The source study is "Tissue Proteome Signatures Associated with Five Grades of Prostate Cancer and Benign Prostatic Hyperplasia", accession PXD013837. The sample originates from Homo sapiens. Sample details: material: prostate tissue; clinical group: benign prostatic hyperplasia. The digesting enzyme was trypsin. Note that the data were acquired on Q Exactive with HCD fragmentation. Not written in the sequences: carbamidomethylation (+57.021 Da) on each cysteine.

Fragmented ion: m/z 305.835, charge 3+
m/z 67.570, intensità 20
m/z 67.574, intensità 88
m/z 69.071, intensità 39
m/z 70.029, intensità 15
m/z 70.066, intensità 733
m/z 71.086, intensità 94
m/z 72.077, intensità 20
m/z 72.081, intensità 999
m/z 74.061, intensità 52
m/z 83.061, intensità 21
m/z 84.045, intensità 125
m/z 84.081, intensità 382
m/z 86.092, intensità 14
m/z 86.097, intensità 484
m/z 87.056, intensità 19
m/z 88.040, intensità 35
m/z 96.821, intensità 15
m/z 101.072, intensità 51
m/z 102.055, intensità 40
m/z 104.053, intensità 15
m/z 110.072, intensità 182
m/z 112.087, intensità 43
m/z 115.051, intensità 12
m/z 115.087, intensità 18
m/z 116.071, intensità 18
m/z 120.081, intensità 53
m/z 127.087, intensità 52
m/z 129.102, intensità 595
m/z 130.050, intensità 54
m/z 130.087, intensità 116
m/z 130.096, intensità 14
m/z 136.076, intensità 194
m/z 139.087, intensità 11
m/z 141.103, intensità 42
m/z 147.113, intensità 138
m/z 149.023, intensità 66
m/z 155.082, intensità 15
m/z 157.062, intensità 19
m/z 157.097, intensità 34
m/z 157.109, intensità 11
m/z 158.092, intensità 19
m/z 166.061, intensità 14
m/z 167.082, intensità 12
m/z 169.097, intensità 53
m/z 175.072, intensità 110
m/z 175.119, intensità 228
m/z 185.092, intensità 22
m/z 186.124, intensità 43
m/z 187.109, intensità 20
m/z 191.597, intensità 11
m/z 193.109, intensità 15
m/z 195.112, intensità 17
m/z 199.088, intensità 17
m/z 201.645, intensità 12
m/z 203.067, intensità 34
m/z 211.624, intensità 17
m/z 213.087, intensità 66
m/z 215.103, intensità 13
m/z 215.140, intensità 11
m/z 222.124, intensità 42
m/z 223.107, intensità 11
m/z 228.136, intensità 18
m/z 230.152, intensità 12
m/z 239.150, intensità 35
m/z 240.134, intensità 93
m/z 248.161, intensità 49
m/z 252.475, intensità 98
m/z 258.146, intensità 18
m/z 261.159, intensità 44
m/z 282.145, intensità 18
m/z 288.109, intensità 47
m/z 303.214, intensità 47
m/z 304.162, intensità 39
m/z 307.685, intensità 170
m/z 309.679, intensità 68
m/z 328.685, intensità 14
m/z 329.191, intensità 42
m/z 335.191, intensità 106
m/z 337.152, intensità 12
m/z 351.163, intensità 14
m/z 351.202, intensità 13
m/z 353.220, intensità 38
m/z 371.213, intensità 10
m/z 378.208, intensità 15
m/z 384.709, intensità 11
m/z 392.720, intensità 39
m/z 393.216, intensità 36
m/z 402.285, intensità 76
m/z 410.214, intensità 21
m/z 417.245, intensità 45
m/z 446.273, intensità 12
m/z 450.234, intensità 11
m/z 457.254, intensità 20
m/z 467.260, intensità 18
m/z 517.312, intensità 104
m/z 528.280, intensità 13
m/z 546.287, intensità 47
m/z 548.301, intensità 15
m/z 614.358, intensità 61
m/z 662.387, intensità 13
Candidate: VDSPDVKR
Confidence: 99%
Mods: none
Monoisotopic mass: 914.4821 Da
Share of listed intensity explained: 41%
Backbone bonds with an ion: 6 of 7
Source protein: Hepatoma-derived growth factor-related protein 2 (HDGFL2, Q7Z4V5)
Location: 488-495
Measured neutral mass: 914.483 Da
Residues the ladder does not order: V1-D2
Ions assigned: y1 (175.119) | y2 (303.214) | y3 (402.285) | y3(2+) (201.645) | y4 (517.312) | y5 (614.358) | y5(2+) (307.685) | y6(2+) (351.202) | b2 (215.103) | y1-H2O (157.109) | y1-NH3 (158.092) | a2 (187.109) | immonium P (70.066) | immonium V (72.081) | immonium K-NH3 (84.081) | immonium D (88.040) | immonium R-NH3 (112.087)